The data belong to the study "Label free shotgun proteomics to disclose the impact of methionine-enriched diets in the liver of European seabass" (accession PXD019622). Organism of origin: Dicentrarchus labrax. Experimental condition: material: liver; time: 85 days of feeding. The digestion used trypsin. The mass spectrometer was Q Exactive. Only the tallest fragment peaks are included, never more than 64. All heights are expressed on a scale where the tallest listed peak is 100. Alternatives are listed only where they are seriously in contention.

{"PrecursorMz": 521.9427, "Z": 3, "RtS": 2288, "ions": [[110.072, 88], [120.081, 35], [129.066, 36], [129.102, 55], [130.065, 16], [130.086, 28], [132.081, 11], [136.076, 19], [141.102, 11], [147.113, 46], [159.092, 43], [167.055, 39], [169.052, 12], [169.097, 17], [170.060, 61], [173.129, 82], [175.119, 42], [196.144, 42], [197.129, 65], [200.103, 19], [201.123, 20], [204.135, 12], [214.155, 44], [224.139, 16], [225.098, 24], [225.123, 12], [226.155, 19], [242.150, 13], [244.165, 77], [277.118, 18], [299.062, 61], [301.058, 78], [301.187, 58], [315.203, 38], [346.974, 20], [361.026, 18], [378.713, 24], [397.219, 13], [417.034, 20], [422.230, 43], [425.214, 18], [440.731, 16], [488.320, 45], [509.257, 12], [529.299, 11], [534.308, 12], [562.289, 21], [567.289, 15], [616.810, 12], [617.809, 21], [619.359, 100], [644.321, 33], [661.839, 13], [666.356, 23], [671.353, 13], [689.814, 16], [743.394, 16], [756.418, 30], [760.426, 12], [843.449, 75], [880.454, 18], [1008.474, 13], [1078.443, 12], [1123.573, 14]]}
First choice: QIAQSGVHVDVDAPK (confidence 99%)
Theoretical neutral mass: 1562.8053 Da; Share of listed intensity explained: 33%; Bond coverage: 9 of 14; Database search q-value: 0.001; From protein: Keratin 18a, tandem duplicate 1 (LOC127377292, A0A8P4KAR8); Protein positions: 233-247; Protein's organism: Dicentrarchus labrax; Observed mass: 1562.806 Da; Peptide ends: one end was not made by the enzyme
Fragment ions:
110.072	immonium H
129.102	y1-H2O+
130.086	y1-NH3+
147.113	y1+
214.155	a2+
224.139	b2-H2O+
225.123	b2-NH3+
226.155	y2-H2O+
242.150	b2+
244.165	y2+
315.203	y3+
440.731	y8++
509.257	b10-H2O++
529.299	y5+
562.289	y11++
567.289	b6-H2O+
617.809	y12-NH3++
644.321	y6+
661.839	y13++
666.356	b7-H2O+
743.394	y7+
880.454	y8+
1123.573	y11+